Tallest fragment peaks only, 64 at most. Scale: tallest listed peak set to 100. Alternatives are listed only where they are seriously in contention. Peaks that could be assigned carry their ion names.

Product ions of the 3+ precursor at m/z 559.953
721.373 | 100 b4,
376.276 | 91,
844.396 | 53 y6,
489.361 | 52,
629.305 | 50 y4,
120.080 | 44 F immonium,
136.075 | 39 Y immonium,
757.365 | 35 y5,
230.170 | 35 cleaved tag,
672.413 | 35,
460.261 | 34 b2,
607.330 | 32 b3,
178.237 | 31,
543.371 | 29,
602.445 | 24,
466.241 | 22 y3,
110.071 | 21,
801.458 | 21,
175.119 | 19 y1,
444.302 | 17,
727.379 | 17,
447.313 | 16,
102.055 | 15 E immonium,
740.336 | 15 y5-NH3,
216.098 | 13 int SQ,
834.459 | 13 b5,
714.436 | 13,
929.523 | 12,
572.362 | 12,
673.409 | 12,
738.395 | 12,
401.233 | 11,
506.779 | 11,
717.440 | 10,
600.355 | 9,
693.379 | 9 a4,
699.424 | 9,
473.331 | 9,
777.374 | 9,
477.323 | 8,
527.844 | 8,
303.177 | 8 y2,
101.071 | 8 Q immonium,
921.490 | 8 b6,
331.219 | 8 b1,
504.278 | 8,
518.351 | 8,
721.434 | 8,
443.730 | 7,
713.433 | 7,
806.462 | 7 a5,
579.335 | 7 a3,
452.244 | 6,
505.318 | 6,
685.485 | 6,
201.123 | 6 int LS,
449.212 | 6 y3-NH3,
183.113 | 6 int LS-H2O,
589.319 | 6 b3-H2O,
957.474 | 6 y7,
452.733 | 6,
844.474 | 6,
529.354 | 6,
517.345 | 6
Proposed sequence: [+229.1629]-TEFNLSQYYQR (firm)
Modified residues: a TMT 6/10/11-plex tag on the N-terminus
Explained intensity: 51%
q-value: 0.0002
Protein: Collagen type XII alpha 1 chain (COL12A1, A0ABI7XGY5)
Taxon: Felis catus
Precursor neutral mass: 1676.837 Da

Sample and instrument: Derived from Felis catus. Recorded for this sample: material: kidney cortex. Enzyme used for proteolysis: trypsin. MS/MS acquired on Orbitrap Fusion Lumos.